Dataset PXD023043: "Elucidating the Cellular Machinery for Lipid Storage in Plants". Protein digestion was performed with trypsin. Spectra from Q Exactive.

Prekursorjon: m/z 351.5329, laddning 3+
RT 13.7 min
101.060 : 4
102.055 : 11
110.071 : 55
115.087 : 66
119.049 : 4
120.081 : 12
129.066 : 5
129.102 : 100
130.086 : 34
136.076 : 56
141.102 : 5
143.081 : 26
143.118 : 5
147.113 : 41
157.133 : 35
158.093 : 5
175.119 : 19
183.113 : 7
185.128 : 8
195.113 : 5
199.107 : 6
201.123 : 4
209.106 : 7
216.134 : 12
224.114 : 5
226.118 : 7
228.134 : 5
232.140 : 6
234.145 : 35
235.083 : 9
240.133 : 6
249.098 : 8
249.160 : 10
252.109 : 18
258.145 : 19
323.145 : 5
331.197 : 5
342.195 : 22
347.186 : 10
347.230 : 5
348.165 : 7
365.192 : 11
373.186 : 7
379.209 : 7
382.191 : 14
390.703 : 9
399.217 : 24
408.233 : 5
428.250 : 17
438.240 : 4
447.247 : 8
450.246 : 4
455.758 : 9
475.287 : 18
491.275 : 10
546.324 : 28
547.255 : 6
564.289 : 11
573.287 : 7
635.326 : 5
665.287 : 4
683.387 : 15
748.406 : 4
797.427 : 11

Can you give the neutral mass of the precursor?
A neutral mass of 1051.577 Da follows from (m/z − 1.00728) × 3.

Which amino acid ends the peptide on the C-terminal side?
K, that is, lysine.

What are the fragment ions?
H immonium at 110.071, a2 at 115.087, internal AG at 129.066, y1-H2O at 129.102, y1-NH3 at 130.086, b2 at 143.081, y1 at 147.113, internal AI-CO at 157.133, internal AI at 185.128, y4-NH3^2 at 201.123, y2-H2O at 216.134, internal NH-CO at 224.114, internal IN at 228.134, y2 at 234.145, internal NH at 252.109, internal NHA at 323.145, y7^2 at 342.195, y3 at 347.230, internal INH at 365.192, y8-NH3^2 at 390.703, y8^2 at 399.217, y9-NH3^2 at 447.247, y9^2 at 455.758, y5 at 475.287, y10^2 at 491.275, y6 at 546.324, b7 at 635.326, y7 at 683.387, y8 at 797.427

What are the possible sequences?
* AAINHAGALSK (0.99)

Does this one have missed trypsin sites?
Zero.